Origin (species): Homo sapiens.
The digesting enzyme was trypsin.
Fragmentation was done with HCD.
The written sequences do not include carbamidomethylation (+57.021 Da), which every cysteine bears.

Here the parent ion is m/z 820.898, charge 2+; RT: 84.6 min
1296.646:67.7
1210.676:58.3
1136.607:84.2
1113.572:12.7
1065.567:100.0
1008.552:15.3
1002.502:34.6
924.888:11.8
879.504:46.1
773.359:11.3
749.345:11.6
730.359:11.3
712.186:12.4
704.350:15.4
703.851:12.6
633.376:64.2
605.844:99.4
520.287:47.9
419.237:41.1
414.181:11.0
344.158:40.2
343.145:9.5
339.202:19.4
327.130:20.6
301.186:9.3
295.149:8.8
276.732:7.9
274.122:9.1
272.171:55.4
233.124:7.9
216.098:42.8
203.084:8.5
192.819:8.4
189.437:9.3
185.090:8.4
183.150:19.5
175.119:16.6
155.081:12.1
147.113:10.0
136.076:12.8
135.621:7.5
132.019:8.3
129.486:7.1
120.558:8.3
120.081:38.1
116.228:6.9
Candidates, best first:
* TNQCAGEFVITFPR selected as M+1 [0.90]
Modifications: only the fixed ones
Chemical formula: C72H110N20O22S
Precursor neutral mass: 1639.781 Da (M+1 peak)
Residues the ladder does not order: T1-N2, F8-V9
Annotation: 1065.567 [y(9)]; 1136.607 [y(10)]; 1296.646 [y(11)]; 633.376 [y(5)]; 272.171 [y(2)]; 520.287 [y(4)]; 879.504 [y(7)]; 216.098 [b(2)]; 419.237 [y(3)]; 344.158 [b(3)]; 120.081 [Imm-F]; 327.130 [b(3)-17]; 175.119 [y(1)]; 704.350 [y(12)-17^2]; 1008.552 [y(8)]; 703.851 [y(12)-18^2]